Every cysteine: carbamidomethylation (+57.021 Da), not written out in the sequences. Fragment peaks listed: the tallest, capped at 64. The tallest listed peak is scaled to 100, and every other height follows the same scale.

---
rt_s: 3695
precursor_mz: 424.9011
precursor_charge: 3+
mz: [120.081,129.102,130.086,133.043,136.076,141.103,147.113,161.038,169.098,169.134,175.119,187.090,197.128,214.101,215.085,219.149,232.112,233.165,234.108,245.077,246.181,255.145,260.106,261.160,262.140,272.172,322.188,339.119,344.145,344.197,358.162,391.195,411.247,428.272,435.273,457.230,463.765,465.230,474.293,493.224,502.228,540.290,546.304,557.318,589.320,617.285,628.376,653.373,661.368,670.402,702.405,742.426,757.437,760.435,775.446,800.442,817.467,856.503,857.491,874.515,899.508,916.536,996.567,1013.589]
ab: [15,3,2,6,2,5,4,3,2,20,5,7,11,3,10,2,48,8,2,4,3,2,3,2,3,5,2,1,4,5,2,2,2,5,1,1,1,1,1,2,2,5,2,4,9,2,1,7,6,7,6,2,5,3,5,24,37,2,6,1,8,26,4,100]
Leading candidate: CVPVFLERPR
Reliability: very strong
Other candidates: none
Modified residues: only the fixed ones; Elemental formula: C57H93N17O14S; Theoretical neutral mass: 1271.6809 Da; Precursor mass error: +0.5 ppm; Matched intensity: 76%; Cleavages seen: 8 of 9; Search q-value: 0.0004; Protein match: Uncharacterized protein (g.15511, A0A1B6GPT9); Neutral mass: 1271.681 Da
Fragment ions:
m/z 1013.59: y8
m/z 232.11: a2
m/z 817.47: y6
m/z 916.54: y7
m/z 800.44: y6-NH3
m/z 169.13: int. VP-CO
m/z 120.08: F immonium
m/z 197.13: int. VP
m/z 899.51: y7-NH3
m/z 233.17: int. FL-CO
m/z 653.37: y5-NH3
m/z 670.40: y5
m/z 133.04: a1
m/z 272.17: y2
m/z 428.27: y3
m/z 540.29: y4-NH3
m/z 175.12: y1
m/z 344.20: int. PVF
m/z 996.57: y8-NH3
m/z 557.32: y4
m/z 260.11: b2
m/z 742.43: int. PVFLER
m/z 546.30: int. FLER
m/z 255.15: y2-NH3
m/z 261.16: int. FL
m/z 411.25: y3-NH3

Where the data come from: Experimental condition: organism: Cuerna striata; material: spermatostyles (pooled from several males); extract: SDS-PAGE gel slice, in-gel tryptic digest; fraction: gel slice 3. Cleavage enzyme: trypsin. Acquisition was done on Orbitrap Fusion Lumos.